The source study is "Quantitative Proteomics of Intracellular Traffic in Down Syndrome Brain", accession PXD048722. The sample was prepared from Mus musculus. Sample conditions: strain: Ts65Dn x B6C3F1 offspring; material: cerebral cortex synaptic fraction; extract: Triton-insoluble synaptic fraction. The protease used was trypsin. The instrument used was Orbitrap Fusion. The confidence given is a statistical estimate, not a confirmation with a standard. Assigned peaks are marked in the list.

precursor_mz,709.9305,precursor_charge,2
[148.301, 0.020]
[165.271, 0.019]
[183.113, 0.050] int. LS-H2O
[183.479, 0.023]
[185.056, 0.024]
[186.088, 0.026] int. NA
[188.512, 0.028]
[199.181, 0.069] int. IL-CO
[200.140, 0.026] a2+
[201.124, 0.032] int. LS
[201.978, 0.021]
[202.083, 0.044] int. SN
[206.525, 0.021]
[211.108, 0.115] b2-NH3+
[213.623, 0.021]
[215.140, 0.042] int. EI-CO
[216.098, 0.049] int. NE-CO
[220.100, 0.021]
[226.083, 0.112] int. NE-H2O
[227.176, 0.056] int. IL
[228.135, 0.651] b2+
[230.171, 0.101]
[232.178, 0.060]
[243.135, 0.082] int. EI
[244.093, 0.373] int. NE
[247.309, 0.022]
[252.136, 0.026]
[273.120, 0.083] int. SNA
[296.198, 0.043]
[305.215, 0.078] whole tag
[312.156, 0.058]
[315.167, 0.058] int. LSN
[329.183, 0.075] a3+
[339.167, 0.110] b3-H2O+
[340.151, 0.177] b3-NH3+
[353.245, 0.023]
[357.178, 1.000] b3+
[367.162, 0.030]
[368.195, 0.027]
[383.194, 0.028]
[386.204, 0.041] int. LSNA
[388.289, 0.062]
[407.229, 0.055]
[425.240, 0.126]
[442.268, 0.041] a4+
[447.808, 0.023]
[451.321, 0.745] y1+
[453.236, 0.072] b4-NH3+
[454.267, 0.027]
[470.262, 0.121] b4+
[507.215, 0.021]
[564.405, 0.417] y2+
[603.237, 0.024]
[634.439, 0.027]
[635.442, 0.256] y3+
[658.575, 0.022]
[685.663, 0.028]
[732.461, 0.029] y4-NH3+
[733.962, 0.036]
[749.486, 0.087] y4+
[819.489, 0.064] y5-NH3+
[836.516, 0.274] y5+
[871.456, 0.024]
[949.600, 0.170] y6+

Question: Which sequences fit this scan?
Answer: INEILSNALK[TMTpro] 0.99

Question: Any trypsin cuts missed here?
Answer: No, none.

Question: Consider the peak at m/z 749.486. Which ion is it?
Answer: m/z 749.486 = y4+; the last 4 residues (NALK), charge 1+.

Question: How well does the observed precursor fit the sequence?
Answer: Expected m/z 709.9305; deviation -0.1 ppm.